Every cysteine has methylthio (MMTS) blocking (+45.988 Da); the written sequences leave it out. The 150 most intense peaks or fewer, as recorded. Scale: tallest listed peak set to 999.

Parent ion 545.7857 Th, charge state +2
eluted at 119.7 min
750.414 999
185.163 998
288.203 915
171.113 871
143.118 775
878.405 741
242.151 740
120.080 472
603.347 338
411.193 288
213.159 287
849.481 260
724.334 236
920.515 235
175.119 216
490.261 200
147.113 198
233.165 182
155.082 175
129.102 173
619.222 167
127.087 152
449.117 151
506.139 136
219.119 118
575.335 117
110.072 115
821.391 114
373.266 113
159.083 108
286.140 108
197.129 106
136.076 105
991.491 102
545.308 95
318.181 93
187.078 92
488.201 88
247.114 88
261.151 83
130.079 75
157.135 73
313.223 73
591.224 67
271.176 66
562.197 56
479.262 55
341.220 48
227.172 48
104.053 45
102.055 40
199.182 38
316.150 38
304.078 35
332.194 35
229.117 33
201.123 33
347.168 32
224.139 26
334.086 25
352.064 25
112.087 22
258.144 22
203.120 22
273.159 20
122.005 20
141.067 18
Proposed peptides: {"VLGPCSDILK": 0.99}
Mods: only the fixed ones
Elemental formula: C47H83N11O14S2
Matched intensity: 28%
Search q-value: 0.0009
Species: Gallus gallus
Observed mass: 1089.557 Da
Order taken from the database: S6-L9
Ion assignments: 147.11 is y1 +K; 575.34 is y5; 724.33 is y6 +C; 821.39 is y7 +P; 411.19 is y7++; 878.41 is y8 +G; 991.49 is y9 +L; 213.16 is b2 +VL; 129.10 is y1-H2O; 185.16 is a2; 304.08 is internal GPC; 316.15 is internal SDI; 334.09 is internal PCS; 352.06 is internal CSD; 449.12 is internal PCSD; 562.20 is internal PCSDI
Probable co-eluting peptide: GLAVFISDIR, charge 2, m/z 545.82; its peaks: 171.11 is b2; 175.12 is y1; 242.15 is b3; 288.20 is y2; 341.22 is b4; 490.26 is y4; 603.35 is y5; 750.41 is y6; 849.48 is y7; 920.52 is y8

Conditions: Species: Gallus gallus. Spleen homogenized in SDS buffer, FASP digestion with trypsin/LysC after TCEP reduction and MMTS alkylation; nanoAcquity UPLC RP-18 160 min gradient, Q Exactive, data-dependent top-12 MS/MS, label-free quantification. Conditions of this sample: strain: specific-pathogen-free White Leghorn; material: spleen; time: 4 days post-infection. Protease for the digest: trypsin. Measured on Q Exactive.